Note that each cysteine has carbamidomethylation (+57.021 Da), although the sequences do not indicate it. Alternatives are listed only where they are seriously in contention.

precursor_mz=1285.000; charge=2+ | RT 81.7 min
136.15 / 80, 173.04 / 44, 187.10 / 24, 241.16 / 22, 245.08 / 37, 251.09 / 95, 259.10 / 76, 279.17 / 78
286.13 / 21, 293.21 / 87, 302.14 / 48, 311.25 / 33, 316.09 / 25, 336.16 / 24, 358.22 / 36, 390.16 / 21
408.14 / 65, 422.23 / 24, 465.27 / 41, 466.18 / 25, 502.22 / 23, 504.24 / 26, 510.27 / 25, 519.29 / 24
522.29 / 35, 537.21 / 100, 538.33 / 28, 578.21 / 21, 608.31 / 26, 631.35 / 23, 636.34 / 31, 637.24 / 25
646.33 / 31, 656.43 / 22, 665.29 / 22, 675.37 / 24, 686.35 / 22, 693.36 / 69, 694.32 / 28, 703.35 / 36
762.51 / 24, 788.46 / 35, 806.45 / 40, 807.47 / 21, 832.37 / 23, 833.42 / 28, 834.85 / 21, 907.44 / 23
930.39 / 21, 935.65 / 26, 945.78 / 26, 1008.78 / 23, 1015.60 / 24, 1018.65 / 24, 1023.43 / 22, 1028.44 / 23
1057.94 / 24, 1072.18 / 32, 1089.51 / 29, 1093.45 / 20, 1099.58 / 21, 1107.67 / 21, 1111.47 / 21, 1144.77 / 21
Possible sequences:
1. DYEEVGIETAEGEGEEEGYGDEY, 99%
Mods: none | Chemical formula: C108H149N23O50 | Monoisotopic mass: 2567.9824 Da | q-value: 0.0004 | Source protein: Tubulin alpha chain (P10873) | Residues: 431-453
Matched peaks: {"y2": 311.25, "y5": 646.33, "y6": 703.35, "y7": 832.37, "b2": 279.17, "b3": 408.14, "b4": 537.21, "b5": 636.34, "b6": 693.36, "b7": 806.45, "b10": 1107.67, "y2-H2O": 293.21, "y4-H2O": 465.27, "y6-NH3": 686.35, "b3-H2O": 390.16, "b4-H2O": 519.29, "b6-H2O": 675.37, "b7-H2O": 788.46, "b10-H2O": 1089.51, "a2": 251.09, "a5": 608.31, "a6": 665.29, "a8": 907.44, "imm(Y)": 136.15, "b4 13C": 538.33, "b6 13C": 694.32, "b7 13C": 807.47}

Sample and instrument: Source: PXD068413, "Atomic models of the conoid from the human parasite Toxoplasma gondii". Organism(s): Toxoplasma gondii. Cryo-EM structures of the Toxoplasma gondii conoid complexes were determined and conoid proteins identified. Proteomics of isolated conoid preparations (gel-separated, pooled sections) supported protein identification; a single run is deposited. Enzyme: trypsin. Instrument of acquisition: Orbitrap Eclipse. MS2 resolution: low (0.5 m/z tolerance).